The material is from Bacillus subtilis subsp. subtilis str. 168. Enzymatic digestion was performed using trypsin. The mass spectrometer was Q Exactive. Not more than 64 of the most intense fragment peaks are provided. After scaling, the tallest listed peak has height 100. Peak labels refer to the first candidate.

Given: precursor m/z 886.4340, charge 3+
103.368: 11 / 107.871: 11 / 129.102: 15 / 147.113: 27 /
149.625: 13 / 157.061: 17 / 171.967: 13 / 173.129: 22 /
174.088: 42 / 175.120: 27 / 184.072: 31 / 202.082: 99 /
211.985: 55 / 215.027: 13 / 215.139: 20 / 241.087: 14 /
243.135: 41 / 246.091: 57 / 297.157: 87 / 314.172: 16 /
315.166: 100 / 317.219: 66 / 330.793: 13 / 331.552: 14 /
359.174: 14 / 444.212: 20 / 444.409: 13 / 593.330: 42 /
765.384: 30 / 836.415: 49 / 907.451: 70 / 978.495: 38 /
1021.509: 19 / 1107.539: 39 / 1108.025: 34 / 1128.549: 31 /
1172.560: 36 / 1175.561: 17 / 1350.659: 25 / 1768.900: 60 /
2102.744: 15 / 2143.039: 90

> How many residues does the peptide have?
26 residues in total.

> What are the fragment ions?
  147.11 y(1)
  317.22 y(3)
  593.33 y(5)
  765.38 y(7)
  836.42 y(8)
  907.45 y(9)
  978.50 y(10)
  1350.66 y(13)
  1768.90 y(17)
  1021.51 y(20)++
  2143.04 y(21)
  1107.54 y(22)++
  202.08 b(2)
  315.17 b(3)
  444.21 b(4)
  129.10 y(1)-H2O
  184.07 b(2)-H2O
  297.16 b(3)-H2O
  174.09 a(2)
  215.14 int IE-CO
  243.14 int IE
  314.17 int IEA

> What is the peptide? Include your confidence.
NSIEATDGTPAHLQMLAAAGDFEGLK
Probability correct: 99%

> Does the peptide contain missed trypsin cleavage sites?
Zero.

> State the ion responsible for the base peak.
The peak at m/z 315.166 comes from b(3), that is, the first 3 residues (NSI), charge 1+.